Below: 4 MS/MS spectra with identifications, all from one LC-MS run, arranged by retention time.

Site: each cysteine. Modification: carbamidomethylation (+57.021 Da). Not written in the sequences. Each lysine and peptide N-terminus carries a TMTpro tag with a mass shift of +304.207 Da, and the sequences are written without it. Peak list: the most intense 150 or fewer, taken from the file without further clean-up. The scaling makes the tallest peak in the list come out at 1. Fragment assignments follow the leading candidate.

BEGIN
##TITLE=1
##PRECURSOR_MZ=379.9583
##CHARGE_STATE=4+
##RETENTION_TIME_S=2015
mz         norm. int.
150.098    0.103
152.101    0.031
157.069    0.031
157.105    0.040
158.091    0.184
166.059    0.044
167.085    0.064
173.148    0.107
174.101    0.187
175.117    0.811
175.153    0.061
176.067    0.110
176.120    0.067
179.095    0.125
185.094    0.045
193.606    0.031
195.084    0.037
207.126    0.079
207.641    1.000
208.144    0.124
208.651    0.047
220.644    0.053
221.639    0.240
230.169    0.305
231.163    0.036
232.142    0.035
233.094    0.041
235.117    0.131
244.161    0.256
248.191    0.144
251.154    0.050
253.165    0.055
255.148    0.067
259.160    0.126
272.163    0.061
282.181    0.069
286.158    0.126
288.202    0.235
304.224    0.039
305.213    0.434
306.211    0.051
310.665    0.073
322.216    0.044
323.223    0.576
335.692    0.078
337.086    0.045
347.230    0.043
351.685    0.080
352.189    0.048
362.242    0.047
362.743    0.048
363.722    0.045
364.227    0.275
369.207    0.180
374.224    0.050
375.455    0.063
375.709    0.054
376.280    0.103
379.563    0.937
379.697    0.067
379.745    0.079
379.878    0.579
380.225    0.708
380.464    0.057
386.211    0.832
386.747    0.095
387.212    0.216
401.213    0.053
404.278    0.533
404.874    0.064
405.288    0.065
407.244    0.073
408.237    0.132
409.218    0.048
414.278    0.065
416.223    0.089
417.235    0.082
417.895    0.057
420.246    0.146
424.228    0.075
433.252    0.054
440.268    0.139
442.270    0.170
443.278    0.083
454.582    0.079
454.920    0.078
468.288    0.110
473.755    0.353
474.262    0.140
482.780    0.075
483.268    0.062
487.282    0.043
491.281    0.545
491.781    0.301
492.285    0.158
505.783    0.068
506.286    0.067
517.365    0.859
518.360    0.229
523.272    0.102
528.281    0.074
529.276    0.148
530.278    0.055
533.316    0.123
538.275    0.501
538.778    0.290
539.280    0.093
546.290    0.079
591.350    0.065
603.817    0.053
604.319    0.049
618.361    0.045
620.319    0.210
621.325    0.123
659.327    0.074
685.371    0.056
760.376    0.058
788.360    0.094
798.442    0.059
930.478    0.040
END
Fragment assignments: 175.117: y1 | 288.202: y2 | 417.235: y3 | 546.290: y4 | 408.237: y6++ | 473.755: y7++ | 538.275: y8++ | 442.270: b1 | 221.639: b1++ | 286.158: b2++ | 351.685: b3++ | 158.091: y1-NH3 | 528.281: y4-H2O | 685.371: y5-NH3 | 798.442: y6-NH3 | 529.276: y8-H2O++ | 414.278: a1 | 375.455: parent-H2O++++ | 375.709: parent-NH3++++ | 305.213: tag ion | 176.120: y1 M+1 | 352.189: b3++ M+1 | 538.778: y8++ M+1 | 539.280: y8++ M+2
Shortlist:
1) HEMLREELR (99%)
Molecular formula: C58[13C]7H110N18[15N]2O19S | Cleavages seen: 7 of 8 | Neutral mass: 1515.804 Da

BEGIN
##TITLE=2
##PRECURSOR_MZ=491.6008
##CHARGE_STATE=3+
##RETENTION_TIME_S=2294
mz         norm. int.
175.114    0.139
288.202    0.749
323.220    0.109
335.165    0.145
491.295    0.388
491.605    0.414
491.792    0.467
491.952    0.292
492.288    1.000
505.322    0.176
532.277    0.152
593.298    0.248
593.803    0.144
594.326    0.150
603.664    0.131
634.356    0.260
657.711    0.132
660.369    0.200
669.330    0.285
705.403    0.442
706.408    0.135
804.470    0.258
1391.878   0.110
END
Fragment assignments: 175.114: y1 | 288.202: y2 | 532.277: y4 | 669.330: y5 | 335.165: y5++ | 505.322: b2 | 634.356: b3 | 705.403: b4 | 804.470: b5 | 593.298: b8++ | 593.803: b8++ M+1 | 706.408: b4 M+1
Shortlist:
1) SIEAVHEDIR (99%)
Molecular formula: C57[13C]7H106N16[15N]2O21 | Cleavages seen: 7 of 9 | Neutral mass: 1471.781 Da

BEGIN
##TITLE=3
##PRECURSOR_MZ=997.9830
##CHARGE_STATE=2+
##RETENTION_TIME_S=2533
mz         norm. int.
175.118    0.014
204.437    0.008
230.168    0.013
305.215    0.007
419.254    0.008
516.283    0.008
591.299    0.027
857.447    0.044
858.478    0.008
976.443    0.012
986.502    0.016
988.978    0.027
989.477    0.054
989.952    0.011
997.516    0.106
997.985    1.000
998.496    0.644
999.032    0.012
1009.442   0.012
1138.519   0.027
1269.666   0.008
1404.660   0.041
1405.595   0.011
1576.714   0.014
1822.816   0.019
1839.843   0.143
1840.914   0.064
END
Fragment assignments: 175.118: y1 | 516.283: y4 | 857.447: y7 | 986.502: y8 | 1404.660: y12 | 1576.714: y14 | 419.254: b1 | 591.299: b3 | 1138.519: b8 | 988.978: parent-H2O++ | 989.477: parent-NH3++ | 997.985: parent++
Shortlist:
1) NGDTSTEEPMLNVQR (90%)
Molecular formula: C75[13C]7H136N22[15N]2O31S | Cleavages seen: 6 of 14 | Neutral mass: 1993.951 Da

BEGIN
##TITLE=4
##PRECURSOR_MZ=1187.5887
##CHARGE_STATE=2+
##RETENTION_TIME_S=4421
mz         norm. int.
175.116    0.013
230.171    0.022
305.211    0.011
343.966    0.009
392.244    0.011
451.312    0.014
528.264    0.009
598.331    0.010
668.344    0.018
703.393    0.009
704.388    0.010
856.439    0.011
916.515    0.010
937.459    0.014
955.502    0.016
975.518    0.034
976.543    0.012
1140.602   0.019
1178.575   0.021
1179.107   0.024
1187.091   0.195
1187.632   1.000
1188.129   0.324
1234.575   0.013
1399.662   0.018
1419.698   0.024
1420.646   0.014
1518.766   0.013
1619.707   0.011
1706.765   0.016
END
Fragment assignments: 175.116: y1 | 598.331: y4 | 975.518: y7 | 1419.698: y12 | 1518.766: y13 | 392.244: b1 | 668.344: b3 | 856.439: b5 | 955.502: b6 | 1140.602: b8 | 1399.662: b11 | 1178.575: parent-H2O++ | 1179.107: parent-NH3++ | 305.211: tag ion
Shortlist:
1) SFESTVGQGSDTYIYIFR (90%)
Molecular formula: C102[13C]7H161N23[15N]2O34 | Cleavages seen: 8 of 17 | Neutral mass: 2373.163 Da

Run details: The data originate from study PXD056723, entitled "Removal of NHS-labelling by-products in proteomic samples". Species in the dataset: Homo sapiens and Bos taurus. Recorded for this sample: strain: Expi293; material: cell line tryptic peptides; treatment: Tris quench. Digestion: trypsin. Acquired on Orbitrap Ascend with HCD.